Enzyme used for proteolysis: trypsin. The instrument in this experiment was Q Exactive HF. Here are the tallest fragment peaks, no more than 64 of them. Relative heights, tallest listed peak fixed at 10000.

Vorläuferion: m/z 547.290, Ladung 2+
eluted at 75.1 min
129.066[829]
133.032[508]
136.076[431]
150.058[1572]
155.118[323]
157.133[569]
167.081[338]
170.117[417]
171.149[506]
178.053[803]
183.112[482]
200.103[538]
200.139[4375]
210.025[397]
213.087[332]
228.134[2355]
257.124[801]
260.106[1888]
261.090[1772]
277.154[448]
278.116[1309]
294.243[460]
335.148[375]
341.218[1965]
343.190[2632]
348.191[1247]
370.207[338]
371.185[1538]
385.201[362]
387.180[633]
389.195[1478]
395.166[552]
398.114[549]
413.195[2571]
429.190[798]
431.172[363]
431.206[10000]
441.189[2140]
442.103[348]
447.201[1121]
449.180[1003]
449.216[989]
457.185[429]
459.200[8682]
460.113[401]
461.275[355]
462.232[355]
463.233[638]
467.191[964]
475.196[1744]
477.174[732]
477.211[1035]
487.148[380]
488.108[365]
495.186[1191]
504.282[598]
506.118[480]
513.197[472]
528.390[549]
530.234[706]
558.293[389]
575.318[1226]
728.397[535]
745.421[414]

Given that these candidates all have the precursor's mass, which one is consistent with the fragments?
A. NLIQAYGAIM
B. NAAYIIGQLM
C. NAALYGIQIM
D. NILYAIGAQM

It is D, NILYAIGAQM.

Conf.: 99%
Interpreted peaks:
* 136.076 = immonium Y
* 150.058 = y_1
* 200.139 = a_2
* 228.134 = b_2
* 257.124 = internal GAQ
* 260.106 = y_2-18
* 261.090 = y_2-17
* 278.116 = y_2
* 341.218 = b_3
* 348.191 = internal LYA
* 370.207 = internal IGAQ
* 461.275 = internal ILYA
* 504.282 = b_4
* 558.293 = b_5-17
* 575.318 = b_5
* 728.397 = b_7-17
* 745.421 = b_7